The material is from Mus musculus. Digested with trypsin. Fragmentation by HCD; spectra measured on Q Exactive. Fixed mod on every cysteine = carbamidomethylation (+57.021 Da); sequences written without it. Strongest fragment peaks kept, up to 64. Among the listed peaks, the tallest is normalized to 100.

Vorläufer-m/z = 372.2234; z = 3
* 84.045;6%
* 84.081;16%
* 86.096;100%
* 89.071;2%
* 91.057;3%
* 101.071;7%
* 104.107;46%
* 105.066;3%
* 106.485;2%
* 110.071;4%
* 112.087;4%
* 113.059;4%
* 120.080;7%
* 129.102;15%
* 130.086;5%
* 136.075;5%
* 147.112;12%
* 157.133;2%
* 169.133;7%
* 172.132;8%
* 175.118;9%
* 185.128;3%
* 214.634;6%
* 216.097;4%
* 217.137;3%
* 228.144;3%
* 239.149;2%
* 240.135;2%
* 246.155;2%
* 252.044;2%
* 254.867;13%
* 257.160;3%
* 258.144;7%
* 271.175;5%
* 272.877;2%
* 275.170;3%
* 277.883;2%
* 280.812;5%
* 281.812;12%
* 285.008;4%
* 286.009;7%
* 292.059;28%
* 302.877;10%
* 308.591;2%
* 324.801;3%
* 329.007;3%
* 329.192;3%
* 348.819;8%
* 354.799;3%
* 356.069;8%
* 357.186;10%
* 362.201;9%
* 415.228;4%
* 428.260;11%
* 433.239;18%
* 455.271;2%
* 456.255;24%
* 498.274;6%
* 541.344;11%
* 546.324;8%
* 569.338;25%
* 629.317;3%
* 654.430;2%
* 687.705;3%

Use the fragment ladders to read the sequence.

For the precursor at m/z 372.2234 in charge state 3+, the neutral mass is 1113.648 Da.

From a start of water plus a proton (19.018), the y ions read from the C-terminal end:
y1 147.112: +128.094 = K
y2 275.170: +128.058 = Q
y3 362.201: +87.031 = S
y4 433.239: +71.038 = A
y5 546.324: +113.085 = L/I
Subtract the last y ion from the whole peptide (MH+): 568.33 = residues not identified by this step

Take a proton (1.007) as the start and read the b series from the N-terminus:
b2 228.144: +227.137 = maybe A + R, or L/I + N, or Q + V; order not shown
b3 357.186: +129.042 = E
b4 456.255: +99.069 = V
b5 569.338: +113.083 = L/I

Result: <gap 227.137>EVLLASQK, incomplete where a mass is shown. Mass does not tell L from I, so L stands for either.

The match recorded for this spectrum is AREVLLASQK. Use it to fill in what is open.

Gap 227.137 -> AR (227.138)
Calculated mass 1113.651 Da; observed 1113.648 Da.

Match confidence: near certain, 99%
What each peak is: {"86.10": "imm. L/I", "569.34": "b5", "456.26": "b4", "433.24": "y4", "84.08": "imm. K-17", "129.10": "y1-18", "147.11": "y1", "428.26": "a4", "541.34": "a5", "357.19": "b3", "362.20": "y3", "546.32": "y5", "258.14": "y2-17", "101.07": "imm. Q", "84.05": "imm. E-18", "130.09": "y1-17", "415.23": "y4-18", "112.09": "imm. R-17", "216.10": "SQ internal", "329.19": "a3", "275.17": "y2", "257.16": "y2-18", "228.14": "b2", "185.13": "LA internal", "157.13": "LA-28 internal"}